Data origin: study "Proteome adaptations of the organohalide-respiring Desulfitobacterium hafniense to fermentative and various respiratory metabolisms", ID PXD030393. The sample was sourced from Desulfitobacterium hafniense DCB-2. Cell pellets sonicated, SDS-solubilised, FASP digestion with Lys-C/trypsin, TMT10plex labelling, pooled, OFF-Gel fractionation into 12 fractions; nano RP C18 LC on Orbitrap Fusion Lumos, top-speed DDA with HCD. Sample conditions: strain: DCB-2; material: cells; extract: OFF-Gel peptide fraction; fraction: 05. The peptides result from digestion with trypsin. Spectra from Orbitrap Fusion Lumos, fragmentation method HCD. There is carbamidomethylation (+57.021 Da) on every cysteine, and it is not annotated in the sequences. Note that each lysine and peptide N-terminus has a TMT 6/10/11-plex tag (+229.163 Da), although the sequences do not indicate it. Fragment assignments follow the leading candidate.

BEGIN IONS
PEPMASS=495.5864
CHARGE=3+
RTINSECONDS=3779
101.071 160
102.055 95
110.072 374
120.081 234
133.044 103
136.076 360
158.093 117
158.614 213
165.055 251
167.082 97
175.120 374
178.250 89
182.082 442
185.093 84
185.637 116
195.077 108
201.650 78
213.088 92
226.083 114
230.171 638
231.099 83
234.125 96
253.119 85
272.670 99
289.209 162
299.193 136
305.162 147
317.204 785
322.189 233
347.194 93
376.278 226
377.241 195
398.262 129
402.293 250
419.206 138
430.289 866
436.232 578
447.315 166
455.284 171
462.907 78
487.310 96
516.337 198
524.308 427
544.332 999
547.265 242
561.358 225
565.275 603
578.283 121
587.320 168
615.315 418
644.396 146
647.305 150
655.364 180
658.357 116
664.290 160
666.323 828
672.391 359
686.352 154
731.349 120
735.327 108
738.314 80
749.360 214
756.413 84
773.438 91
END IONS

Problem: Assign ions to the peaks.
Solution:
175.120  y1
322.189  y2
436.232  y3
565.275  y4
666.323  y5
317.204  b1
430.289  b2
544.332  b3
672.391  b4
158.093  y1-NH3
305.162  y2-NH3
419.206  y3-NH3
547.265  y4-H2O
749.360  y6-CH4SO
655.364  b4-NH3
289.209  a1
402.293  a2
516.337  a3
644.396  a4
213.088  TE-H2O internal
231.099  TE internal
101.071  imm Q
102.055  imm E
120.081  imm F
230.171  whole tag

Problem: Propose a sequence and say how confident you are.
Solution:
- SLNQM[Oxidation]TENFR: firm, 99%

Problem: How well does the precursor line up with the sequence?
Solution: The error is +5.5 ppm, given a calculated m/z of 495.5837.

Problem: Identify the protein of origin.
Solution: Methyl-accepting chemotaxis sensory transducer (Dhaf_4362, B8FVG5), residues 126 to 135.

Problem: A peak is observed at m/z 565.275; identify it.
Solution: m/z 565.275 is assigned as y4, that is, the last 4 residues (ENFR), charge 1+.